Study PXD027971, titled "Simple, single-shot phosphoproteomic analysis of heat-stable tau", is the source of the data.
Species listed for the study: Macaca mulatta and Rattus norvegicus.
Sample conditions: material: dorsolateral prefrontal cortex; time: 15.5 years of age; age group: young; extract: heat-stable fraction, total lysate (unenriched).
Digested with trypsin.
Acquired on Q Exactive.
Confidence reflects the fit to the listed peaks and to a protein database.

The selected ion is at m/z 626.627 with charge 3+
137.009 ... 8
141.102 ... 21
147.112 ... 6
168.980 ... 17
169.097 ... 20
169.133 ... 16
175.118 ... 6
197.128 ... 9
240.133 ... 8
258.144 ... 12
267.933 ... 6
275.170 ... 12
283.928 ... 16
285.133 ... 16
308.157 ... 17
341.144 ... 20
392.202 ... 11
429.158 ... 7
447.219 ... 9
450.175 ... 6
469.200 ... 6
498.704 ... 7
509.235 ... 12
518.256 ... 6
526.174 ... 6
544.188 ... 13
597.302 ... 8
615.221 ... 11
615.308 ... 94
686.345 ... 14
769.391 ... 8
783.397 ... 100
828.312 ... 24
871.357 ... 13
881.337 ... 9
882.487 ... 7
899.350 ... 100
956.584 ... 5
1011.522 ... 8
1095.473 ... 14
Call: FHPDTDDAPVPAPAGDQK
Match probability: 0.99
Theoretical neutral mass: 1876.8592 Da; Matched intensity: 88%; Backbone bonds with an ion: 11 of 17; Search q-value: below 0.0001; Measured neutral mass: 1876.859 Da
Fragment annotation: y1 147.112, y2 275.170, y4 447.219, y5 518.256, y6 615.308, y6²⁺ 308.157, y7 686.345, y8 783.397, y8²⁺ 392.202, b2 285.133, b7 828.312, b8 899.350, b8²⁺ 450.175, b9²⁺ 498.704, b10 1095.473, y2-NH3 258.144, y6-H2O 597.302, b8-H2O 881.337, a8 871.357, internal AP-CO 141.102, internal AP 169.097, internal PV-CO 169.133, internal PV 197.128, internal APA 240.133, internal PAGD 341.144, internal PDTD 429.158, internal PAGDQ 469.200, internal PAPAGD 509.235, internal PDTDD 544.188, internal PDTDDA 615.221